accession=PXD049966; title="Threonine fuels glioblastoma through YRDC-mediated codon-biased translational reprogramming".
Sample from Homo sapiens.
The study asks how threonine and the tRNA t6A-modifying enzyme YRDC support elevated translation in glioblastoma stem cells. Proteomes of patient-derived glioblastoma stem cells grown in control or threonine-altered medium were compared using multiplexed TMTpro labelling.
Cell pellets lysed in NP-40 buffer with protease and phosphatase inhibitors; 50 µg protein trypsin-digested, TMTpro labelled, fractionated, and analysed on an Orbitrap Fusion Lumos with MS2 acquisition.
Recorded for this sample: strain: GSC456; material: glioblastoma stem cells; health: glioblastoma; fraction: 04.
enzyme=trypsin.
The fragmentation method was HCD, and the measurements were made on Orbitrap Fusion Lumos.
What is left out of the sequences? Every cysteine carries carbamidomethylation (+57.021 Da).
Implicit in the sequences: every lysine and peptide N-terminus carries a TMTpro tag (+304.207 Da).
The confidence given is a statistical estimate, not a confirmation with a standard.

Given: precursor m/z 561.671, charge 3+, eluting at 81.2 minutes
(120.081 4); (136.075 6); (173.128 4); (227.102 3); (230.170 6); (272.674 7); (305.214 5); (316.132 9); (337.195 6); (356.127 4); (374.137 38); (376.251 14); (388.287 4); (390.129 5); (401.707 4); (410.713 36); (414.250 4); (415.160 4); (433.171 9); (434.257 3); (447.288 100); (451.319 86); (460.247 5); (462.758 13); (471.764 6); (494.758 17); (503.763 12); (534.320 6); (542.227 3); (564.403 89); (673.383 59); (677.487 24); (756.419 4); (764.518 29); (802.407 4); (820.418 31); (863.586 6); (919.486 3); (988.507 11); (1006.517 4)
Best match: AAPEM[Oxidation]VSLLK
Match probability: 99%
PTMs: oxidation on M5; Theoretical neutral mass: 1681.9934 Da; Share of listed intensity explained: 75%; Bond coverage: 8 of 9; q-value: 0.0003; Protein's organism: Homo sapiens
Peak annotations: {"227.102": "internal PE", "305.214": "intact tag", "356.127": "internal PEM[Oxidation]-H2O", "374.137": "internal PEM[Oxidation]", "376.251": "b1", "447.288": "b2", "451.319": "y1", "564.403": "y2", "673.383": "b4", "677.487": "y3", "756.419": "b5-CH4SO", "764.518": "y4", "802.407": "b5-H2O", "820.418": "b5", "863.586": "y5", "919.486": "b6", "988.507": "b7-H2O", "1006.517": "b7"}